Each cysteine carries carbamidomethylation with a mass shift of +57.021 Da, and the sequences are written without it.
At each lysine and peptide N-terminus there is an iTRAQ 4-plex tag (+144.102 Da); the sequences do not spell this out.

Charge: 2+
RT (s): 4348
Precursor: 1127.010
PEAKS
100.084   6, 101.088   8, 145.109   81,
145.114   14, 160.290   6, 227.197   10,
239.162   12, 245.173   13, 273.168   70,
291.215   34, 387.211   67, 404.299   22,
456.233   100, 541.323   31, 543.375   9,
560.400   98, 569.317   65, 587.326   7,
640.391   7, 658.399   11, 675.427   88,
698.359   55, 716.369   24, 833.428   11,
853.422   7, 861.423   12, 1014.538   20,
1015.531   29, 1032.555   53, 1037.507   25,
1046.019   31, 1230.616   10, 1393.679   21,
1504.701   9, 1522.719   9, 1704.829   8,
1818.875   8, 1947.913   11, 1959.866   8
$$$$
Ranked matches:
1. QNS[Phospho]LEYM[Oxidation]DQNDDRLK	98%
Modifications: phosphorylation on S3 and oxidation on M7 | Formula: C84[13C]6H146N25[15N]2O36PS | Theoretical neutral mass: 2252.0024 Da | Share of listed intensity explained: 78% | From protein: Hepatic and glial cell adhesion molecule (Hepacam, Q640R3) | Protein positions: 278-292 | Species: Mus musculus | Measured neutral mass: 2252.005 Da
Annotation: cleaved tag (145.109); a(1) (245.173); b(1) (273.168); y(1) (291.215); b(2) (387.211); y(2) (404.299); b(3)-98 (456.233); y(3)-17 (543.375); y(3) (560.400); b(4)-98 (569.317); y(4)-17 (658.399); y(4) (675.427); b(5)-98 (698.359); b(6)-98 (861.423); y(7)-18 (1014.538); y(7)-17 (1015.531); y(7) (1032.555); y(9)-64 (1230.616); y(10)-64 (1393.679); y(11)-64 (1522.719)

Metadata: The specimen is from Mus musculus. Sample details: material: primary astrocytes; extract: singly phosphorylated peptides; fraction: 2. For digestion, trypsin was used. Spectra were acquired on Q Exactive.